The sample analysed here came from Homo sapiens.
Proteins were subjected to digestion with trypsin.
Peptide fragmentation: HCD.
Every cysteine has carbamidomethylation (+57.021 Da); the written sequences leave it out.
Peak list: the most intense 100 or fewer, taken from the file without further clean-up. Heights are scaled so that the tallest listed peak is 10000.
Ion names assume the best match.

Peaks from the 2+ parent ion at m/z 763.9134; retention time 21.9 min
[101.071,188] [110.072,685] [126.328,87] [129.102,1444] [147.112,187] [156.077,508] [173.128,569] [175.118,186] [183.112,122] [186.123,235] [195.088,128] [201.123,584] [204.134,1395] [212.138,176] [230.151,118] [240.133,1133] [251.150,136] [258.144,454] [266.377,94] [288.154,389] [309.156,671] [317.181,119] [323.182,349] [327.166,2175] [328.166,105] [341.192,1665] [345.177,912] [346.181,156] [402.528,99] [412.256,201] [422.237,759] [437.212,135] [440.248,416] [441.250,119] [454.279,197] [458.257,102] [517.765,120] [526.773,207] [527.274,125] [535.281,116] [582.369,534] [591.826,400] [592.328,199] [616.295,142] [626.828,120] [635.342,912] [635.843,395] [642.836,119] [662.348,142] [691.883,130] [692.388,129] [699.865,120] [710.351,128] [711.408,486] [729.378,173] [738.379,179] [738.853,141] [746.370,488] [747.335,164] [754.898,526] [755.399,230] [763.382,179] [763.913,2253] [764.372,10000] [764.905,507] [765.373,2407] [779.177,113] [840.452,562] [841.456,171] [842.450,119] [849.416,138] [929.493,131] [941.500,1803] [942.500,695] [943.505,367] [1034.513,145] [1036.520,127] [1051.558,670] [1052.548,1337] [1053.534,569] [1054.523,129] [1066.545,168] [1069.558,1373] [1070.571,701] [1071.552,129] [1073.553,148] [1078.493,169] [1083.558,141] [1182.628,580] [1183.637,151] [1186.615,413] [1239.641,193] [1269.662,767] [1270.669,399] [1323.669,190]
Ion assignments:
imm. Q 101.071
imm. H 110.072
y1-H2O 129.102
y1 147.112
int. SI-CO 173.128
int. SI-H2O 183.112
y2-H2O 186.123
int. HG 195.088
int. SI 201.123
y2 204.134
a3 230.151
b3-H2O 240.133
int. IH 251.150
b3 258.144
int. SIS 288.154
a4 317.181
y3-H2O 323.182
b4-H2O 327.166
b4-H2O isotope 328.166
y3 341.192
b4 345.177
b4 isotope 346.181
b5-H2O 440.248
b5-H2O isotope 441.250
y4 454.279
b5 458.257
y9-NH3^2 526.773
y9-NH3^2 isotope 527.274
y9^2 535.281
y5 582.369
y10^2 591.826
y10^2 isotope 592.328
y11-NH3^2 626.828
y11^2 635.342
y11^2 isotope 635.843
b12^2 662.348
y12^2 691.883
y12^2 isotope 692.388
y6 711.408
prec-H2O^2 754.898
prec-H2O^2 isotope 755.399
prec^2 763.913
y7 840.452
y7 isotope 841.456
y8 941.500
y8 isotope 942.500
y8 2nd isotope 943.505
y9-H2O 1051.558
y9-NH3 1052.548
y9 1069.558
y9 isotope 1070.571
b10 1073.553
y10 1182.628
y10 isotope 1183.637
b11 1186.615
y11 1269.662
y11 isotope 1270.669
b12 1323.669
First choice: GSISIQTEEKIHGK
How sure: 99%
Other contenders: nothing close
PTMs: none; Calculated monoisotopic mass: 1525.8100 Da; Intensity explained: 61%; From protein: Semenogelin-2 (SEMG2, Q02383); Taxon: Homo sapiens; Neutral mass: 1525.812 Da